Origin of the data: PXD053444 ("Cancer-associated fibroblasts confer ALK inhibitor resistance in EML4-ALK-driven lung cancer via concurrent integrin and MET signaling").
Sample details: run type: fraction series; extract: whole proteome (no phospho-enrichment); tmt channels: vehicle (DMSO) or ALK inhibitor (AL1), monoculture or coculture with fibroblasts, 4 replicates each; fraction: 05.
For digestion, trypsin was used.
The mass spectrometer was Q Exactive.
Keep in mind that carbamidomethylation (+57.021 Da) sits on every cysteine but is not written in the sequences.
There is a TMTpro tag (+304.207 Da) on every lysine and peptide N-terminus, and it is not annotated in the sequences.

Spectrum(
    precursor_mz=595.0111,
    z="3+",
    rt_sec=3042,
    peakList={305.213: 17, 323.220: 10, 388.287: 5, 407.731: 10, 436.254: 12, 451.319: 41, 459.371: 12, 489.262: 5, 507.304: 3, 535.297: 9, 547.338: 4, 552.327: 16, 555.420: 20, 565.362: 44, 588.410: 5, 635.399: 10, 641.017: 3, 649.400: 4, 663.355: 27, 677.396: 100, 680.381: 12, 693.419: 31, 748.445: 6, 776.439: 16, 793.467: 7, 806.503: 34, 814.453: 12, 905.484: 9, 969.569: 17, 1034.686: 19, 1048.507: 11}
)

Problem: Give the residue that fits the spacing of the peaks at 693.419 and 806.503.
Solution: Observed difference: 113.084. Matching residue: leucine or isoleucine (L/I). Residue mass: 113.084.

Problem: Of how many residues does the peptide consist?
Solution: 9 residues.

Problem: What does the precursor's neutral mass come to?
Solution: Multiplying (m/z − 1.00728) by 3 gives a neutral mass of 1782.011 Da.

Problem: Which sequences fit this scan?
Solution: MLQHYLQNK
Probability correct: 0.99
Alternative assignments: none in contention

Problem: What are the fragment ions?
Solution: 451.32: y1 | 565.36: y2 | 693.42: y3 | 806.50: y4 | 969.57: y5 | 436.25: b1 | 677.40: b3 | 814.45: b4 | 407.73: b4^2 | 489.26: b5^2 | 649.40: a3 | 305.21: intact tag

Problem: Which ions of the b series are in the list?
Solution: b1, b3, b4 and b5.